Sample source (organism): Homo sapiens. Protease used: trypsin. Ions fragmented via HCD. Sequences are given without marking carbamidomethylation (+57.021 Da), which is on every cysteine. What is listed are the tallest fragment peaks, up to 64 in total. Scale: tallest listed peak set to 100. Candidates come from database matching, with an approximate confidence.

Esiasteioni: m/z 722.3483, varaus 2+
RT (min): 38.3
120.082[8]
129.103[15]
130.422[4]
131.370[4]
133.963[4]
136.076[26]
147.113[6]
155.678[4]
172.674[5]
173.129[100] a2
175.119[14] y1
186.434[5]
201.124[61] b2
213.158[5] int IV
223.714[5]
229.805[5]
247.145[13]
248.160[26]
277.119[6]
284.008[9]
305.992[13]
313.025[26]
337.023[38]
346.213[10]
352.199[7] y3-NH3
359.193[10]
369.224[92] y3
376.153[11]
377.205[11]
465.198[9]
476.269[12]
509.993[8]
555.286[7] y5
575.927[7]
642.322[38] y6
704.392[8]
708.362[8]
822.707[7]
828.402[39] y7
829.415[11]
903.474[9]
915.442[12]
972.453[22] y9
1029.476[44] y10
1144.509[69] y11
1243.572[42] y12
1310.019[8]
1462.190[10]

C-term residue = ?
R, that is, arginine.

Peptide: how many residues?
Length: 14 residues.

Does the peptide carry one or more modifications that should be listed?
Yes, it is modified: deamidation on N4.

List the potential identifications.
SIVN[+0.9840]GGSWSGEPPR
Certainty: confident, 99%

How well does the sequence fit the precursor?
The calculated value is m/z 722.3468, and the resulting error is +2.1 ppm.

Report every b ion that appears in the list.
b2.

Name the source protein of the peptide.
Nuclear receptor coactivator 2 (NCOA2, Q15596), residues 179 to 192.

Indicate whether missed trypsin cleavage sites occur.
None were missed.